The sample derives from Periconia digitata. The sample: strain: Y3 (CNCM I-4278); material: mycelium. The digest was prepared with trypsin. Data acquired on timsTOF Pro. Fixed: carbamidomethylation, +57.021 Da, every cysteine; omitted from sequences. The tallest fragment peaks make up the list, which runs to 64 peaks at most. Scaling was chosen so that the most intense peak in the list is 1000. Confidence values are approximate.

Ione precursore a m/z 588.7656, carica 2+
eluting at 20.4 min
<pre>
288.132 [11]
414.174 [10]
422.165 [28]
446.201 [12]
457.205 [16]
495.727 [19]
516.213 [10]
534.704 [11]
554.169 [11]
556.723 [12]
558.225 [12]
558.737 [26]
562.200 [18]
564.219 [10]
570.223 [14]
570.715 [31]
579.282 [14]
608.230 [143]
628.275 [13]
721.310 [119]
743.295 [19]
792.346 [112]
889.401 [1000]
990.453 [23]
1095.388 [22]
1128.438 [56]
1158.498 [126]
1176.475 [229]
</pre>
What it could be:
- WTPAIADCDK, 99%
PTMs: only the fixed ones
Molecular formula: C51H77N13O17S
Precursor mass error: -9.7 ppm
Matched intensity: 69%
Bonds covered: 6 of 9
Source protein: J domain-containing protein (PDIGIT_LOCUS6225, A0A9W4UBD0)
Position in protein: 465-474
Order taken from the database: A6-D7, C8-K10
Ion assignments:
| m/z | ion |
|---|---|
| 288.132 | b2 |
| 422.165 | y3 |
| 495.727 | y9^2 |
| 608.230 | y5 |
| 628.275 | int PAIADC |
| 721.310 | y6 |
| 792.346 | y7 |
| 889.401 | y8 |
| 990.453 | y9 |